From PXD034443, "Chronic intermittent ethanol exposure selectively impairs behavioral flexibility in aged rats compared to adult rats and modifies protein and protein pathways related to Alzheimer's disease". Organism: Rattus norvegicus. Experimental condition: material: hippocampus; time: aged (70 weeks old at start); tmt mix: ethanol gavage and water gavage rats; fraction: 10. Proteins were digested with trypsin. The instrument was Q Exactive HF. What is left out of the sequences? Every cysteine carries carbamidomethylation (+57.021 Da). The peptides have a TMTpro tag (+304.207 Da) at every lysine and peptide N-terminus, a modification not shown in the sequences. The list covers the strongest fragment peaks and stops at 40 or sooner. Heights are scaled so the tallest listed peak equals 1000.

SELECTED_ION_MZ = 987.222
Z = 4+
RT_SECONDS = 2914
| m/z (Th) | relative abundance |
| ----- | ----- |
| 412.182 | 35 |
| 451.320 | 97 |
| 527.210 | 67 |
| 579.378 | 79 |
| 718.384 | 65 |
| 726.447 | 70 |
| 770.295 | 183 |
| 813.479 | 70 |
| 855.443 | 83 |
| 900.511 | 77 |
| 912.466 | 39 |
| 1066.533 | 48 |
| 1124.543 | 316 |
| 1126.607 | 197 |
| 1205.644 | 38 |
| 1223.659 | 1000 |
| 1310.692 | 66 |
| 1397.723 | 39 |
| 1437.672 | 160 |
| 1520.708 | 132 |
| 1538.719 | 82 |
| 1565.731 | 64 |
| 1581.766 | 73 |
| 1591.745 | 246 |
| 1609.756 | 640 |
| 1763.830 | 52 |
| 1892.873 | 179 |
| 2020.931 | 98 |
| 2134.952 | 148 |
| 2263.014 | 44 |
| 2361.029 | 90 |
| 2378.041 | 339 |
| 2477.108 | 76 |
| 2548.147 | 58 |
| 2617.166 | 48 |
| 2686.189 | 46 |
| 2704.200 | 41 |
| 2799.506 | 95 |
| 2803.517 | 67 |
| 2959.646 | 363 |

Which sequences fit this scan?
EFHHGPDPTDTAPGEQDQDVASSPPESSFQK (99%)

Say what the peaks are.
1223.659 y8, 1609.756 b12, 1124.543 b7, 1591.745 b12-H2O, 1126.607 y7, 1892.873 b15, 1437.672 b10, 1520.708 b11-H2O, 2020.931 b16, 451.320 y1, 2361.029 b19-H2O, 855.443 b4, 1538.719 b11, 579.378 y2, 900.511 y5, 1581.766 a12, 726.447 y3, 813.479 y4, 527.210 int PGEQD, 1310.692 y9, 718.384 b3, 1763.830 b14, 1397.723 y10, 912.466 b5, 1205.644 y8-H2O, 412.182 int PGEQ

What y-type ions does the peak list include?
y1, y2, y3, y4, y5, y7, y8, y9 and y10.

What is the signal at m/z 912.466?
m/z 912.466 corresponds to b5, i.e. the first 5 residues (EFHHG), charge 1+.